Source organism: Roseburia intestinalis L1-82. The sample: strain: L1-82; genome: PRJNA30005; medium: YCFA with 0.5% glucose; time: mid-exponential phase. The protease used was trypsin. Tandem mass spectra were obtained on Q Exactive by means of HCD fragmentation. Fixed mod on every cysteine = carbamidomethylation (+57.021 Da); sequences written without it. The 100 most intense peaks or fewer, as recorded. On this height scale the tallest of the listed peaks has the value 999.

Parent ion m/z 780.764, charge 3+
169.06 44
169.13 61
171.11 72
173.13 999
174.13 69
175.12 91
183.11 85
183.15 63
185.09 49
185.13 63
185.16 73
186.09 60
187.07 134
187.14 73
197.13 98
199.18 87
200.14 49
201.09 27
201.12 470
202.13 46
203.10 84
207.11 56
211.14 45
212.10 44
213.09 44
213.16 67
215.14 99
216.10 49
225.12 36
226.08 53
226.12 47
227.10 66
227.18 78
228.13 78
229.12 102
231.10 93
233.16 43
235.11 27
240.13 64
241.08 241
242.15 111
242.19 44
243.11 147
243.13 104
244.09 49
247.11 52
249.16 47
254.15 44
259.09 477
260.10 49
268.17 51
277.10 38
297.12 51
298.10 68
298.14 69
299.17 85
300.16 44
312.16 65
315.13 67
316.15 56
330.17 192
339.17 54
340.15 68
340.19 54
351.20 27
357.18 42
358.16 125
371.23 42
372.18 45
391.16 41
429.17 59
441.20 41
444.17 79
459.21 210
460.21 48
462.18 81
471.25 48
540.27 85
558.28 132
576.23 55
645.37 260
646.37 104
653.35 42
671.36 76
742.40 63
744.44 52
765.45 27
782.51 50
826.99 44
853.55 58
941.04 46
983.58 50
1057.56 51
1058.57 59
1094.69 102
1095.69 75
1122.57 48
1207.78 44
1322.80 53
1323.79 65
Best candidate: SLEEVLAKLKELGLQLNQGEE, 0.99
Modifications: none
Calculated monoisotopic mass: 2339.2584 Da
Intensity explained: 47%
Bonds covered: 10 of 20
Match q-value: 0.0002
Organism: Roseburia intestinalis
Observed mass: 2339.270 Da
Residues whose order the peaks leave open: S1-L2, K8-L9, K10-L16, Q18-G19
Peaks accounted for: 173.13 (a2), 174.13 (a2 13C), 183.11 (b2-H2O), 201.12 (b2), 202.13 (b2 13C), 259.09 (y2-H2O), 260.10 (y2-H2O 13C), 277.10 (y2), 297.12 (int. QGE-H2O), 299.17 (int. GLQ), 300.16 (int. ELG), 312.16 (b3-H2O), 315.13 (int. QGE), 330.17 (b3), 340.15 (int. EEV-H2O), 358.16 (int. EEV), 371.23 (int. LKE), 372.18 (int. LEE), 429.17 (int. NQGE), 441.20 (b4-H2O), 444.17 (y4-H2O), 459.21 (b4), 460.21 (b4 13C), 462.18 (y4), 471.25 (int. LEEV), 540.27 (b5-H2O), 558.28 (b5), 576.23 (y5), 653.35 (b6-H2O), 671.36 (b6), 742.40 (b7), 983.58 (b9)